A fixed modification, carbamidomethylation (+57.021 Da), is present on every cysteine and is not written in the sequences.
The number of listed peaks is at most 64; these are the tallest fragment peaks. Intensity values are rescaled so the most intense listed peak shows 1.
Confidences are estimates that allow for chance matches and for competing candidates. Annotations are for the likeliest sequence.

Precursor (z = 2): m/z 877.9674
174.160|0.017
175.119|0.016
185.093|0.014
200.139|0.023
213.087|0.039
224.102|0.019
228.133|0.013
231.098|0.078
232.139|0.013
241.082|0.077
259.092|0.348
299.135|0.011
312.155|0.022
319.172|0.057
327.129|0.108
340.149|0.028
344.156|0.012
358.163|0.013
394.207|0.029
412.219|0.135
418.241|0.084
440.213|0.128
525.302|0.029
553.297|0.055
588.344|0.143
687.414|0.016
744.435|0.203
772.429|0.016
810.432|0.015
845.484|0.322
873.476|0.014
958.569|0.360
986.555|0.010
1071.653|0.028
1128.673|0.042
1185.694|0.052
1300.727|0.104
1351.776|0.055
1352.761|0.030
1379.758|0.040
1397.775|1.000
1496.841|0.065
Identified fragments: y1 (175.12); y2 (232.14); y3 (319.17); y4 (418.24); y6 (588.34); y7 (687.41); y8 (744.44); y9 (845.48); y10 (958.57); y11 (1071.65); y12 (1128.67); y13 (1185.69); y14 (1300.73); y15 (1397.78); y16 (1496.84); b2 (259.09); b3 (358.16); y15-H2O (1379.76); b2-H2O (241.08); b3-H2O (340.15); a2 (231.10); PS[+27.9949]-CO internal (185.09); PS[+27.9949] internal (213.09); GGI internal (228.13); VPS[+27.9949] internal (312.16); PS[+27.9949]GG internal (327.13); PS[+27.9949]GGI internal (440.21); PS[+27.9949]GGIL internal (553.30)
Sequences that fit: {"EEVPS[+27.9949]GGILTGVGIVSGR": 0.90}
Modified residues: formylation on S5
Molecular formula: C75H127N21O27
Monoisotopic mass: 1753.9210 Da
Precursor error: -0.4 ppm
Explained intensity: 89%
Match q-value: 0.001
Protein: Probable methylcrotonoyl-CoA carboxylase beta chain, mitochondrial (mccc-2, P34385)
Precursor neutral mass: 1753.920 Da

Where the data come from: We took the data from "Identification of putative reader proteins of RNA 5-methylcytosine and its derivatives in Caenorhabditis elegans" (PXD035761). Source organism: Caenorhabditis elegans. The sample: material: whole worm lysate, RNA bait pulldown; time: gravid adult; medium: NGM plates with E. coli HB101. Proteolytic enzyme: trypsin. Analysis was carried out on Q Exactive. The software merged each recognised isotope cluster into one peak at charge 1.